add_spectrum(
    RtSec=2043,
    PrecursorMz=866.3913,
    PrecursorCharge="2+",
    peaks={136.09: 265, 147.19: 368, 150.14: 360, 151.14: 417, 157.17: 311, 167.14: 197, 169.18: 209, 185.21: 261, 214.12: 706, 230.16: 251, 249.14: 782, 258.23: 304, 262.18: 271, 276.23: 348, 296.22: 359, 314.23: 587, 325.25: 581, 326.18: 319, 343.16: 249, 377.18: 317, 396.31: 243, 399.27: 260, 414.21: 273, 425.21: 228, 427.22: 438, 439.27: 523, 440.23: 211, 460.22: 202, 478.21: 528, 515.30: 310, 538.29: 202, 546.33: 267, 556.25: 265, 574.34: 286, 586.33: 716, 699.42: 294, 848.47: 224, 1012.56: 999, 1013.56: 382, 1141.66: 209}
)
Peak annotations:
ion	m/z
y1	147.19
y2	276.23
y3	439.27
y4	586.33
y5	699.42
y8	1012.56
y9	1141.66
b2	249.14
b4	478.21
y2-H2O	258.23
b4-H2O	460.22
b5-NH3	574.34
immonium Y	136.09
y3 13C	440.23
y8 13C	1013.56
Top hit: TM(ox)NDLEPSEIFYEK
Probability correct: 99%
Modifications: oxidation on M2 | Precursor error: -1.7 ppm | Cleavages seen: 9 of 13 | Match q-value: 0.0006 | Source protein: Hexamerin 70a (Hex70a, A0A8U0WQF3) | Residues: 567-580 | Species: Apis mellifera | Precursor neutral mass: 1730.768 Da

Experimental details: The sample under study is from Apis mellifera. Protein cleavage by trypsin. Fragmentation: HCD; instrument: Orbitrap Exploris 240. Expect fragment mass errors of up to 0.5 m/z.